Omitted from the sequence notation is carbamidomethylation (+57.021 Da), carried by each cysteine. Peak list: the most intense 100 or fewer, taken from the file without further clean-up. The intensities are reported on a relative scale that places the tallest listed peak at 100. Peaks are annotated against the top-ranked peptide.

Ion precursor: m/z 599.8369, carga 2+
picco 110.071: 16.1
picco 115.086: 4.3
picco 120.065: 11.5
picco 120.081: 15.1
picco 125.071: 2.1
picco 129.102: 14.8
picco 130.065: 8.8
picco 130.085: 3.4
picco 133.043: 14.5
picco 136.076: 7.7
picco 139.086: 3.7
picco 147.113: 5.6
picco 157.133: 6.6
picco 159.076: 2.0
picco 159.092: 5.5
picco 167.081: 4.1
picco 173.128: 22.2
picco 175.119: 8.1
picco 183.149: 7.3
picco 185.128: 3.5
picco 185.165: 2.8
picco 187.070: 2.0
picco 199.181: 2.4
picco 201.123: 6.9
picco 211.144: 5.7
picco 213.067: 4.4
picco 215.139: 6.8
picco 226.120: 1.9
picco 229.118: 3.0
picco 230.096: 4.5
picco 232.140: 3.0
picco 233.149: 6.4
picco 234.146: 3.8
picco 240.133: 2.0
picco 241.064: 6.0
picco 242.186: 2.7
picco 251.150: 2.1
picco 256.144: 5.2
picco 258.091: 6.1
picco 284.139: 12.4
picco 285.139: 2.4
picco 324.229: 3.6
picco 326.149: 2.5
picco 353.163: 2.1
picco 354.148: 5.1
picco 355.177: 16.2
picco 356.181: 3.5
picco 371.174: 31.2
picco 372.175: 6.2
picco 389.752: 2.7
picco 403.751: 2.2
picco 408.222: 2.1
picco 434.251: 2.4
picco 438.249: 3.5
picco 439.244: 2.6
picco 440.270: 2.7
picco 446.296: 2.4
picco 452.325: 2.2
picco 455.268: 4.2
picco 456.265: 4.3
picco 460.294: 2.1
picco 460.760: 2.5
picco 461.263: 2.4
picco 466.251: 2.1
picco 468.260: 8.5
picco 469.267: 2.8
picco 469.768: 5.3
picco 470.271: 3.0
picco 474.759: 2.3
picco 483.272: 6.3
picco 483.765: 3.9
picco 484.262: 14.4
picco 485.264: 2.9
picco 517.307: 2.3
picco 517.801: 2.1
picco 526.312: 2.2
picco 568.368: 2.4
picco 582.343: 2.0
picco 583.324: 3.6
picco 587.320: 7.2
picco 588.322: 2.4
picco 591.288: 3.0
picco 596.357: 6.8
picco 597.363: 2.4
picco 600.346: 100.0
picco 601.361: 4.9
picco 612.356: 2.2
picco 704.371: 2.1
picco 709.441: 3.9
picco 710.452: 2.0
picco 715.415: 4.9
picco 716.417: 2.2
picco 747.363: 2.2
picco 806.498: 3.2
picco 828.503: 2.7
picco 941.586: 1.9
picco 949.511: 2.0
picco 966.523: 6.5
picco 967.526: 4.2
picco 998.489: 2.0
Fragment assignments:
y1	120.065
y2	233.149
y5	587.320
y6	715.415
y7	828.503
y8	941.586
b2	258.091
b3	371.174
b4	484.262
b5	612.356
b8	966.523
b8²⁺	483.765
y2-H2O	215.139
b3-H2O	353.163
b4-H2O	466.251
b7-H2O²⁺	439.244
b8-NH3	949.511
b8-H2O²⁺	474.759
a1	133.043
a2	230.096
a4	456.265
int(PLL)	324.229
int(PWA)	355.177
int(PLLK)	452.325
int(PWAL)	468.260
int(KPWA)	483.272
immonium W	159.092
int(PWA) M+1	356.181
b3 M+1	372.175
int(PWAL) M+1	469.267
b4 M+1	485.264
y5 M+1	588.322
y6 M+1	716.417
b8 M+1	967.526
Peptide call: CPLLKPWALT 0.99
Modified residues: only the fixed ones
Monoisotopic mass: 1197.6580 Da
Mass error: +1.0 ppm
Explained intensity: 34%
Backbone bonds with an ion: 6 of 9
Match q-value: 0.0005
Cleavage: one end was not made by the enzyme

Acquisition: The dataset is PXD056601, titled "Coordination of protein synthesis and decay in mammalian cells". This one is from Mus musculus. The study asks how changes in global protein synthesis rates alter protein degradation and dilution rates in mammalian cells. It combines live-cell imaging and modelling with label-free proteomics of mouse fibroblasts (NIH/3T3) and mouse embryonic stem cells (CGR8) treated with cycloheximide or DMSO vehicle. The proteins underwent trypsin digestion. Instrument and fragmentation method: Orbitrap Exploris 480, HCD.